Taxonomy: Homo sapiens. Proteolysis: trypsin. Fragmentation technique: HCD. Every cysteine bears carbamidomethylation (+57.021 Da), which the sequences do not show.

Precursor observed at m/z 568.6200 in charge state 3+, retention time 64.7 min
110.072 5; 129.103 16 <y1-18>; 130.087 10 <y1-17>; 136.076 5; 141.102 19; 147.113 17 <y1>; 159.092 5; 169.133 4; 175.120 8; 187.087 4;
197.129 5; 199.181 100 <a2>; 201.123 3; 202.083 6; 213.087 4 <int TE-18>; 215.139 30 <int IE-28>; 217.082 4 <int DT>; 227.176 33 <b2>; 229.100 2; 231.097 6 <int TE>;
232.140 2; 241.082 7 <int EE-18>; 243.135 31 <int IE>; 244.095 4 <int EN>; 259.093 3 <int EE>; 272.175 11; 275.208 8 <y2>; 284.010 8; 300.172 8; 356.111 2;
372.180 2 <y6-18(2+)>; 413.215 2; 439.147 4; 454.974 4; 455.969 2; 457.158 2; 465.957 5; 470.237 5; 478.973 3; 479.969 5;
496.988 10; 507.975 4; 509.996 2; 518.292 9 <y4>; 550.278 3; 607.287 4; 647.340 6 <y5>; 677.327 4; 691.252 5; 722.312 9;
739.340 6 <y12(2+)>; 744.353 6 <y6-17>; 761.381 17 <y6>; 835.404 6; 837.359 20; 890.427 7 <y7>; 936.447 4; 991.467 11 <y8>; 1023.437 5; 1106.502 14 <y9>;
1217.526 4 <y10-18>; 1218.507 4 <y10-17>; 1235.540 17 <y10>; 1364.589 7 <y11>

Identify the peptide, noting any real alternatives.
LIIEEDTENENEKK - high
Looks chimeric with: LWCTYHEK (2+), giving b2 300.17, y3 413.22, y5 677.33, y6 837.36, y7 1023.44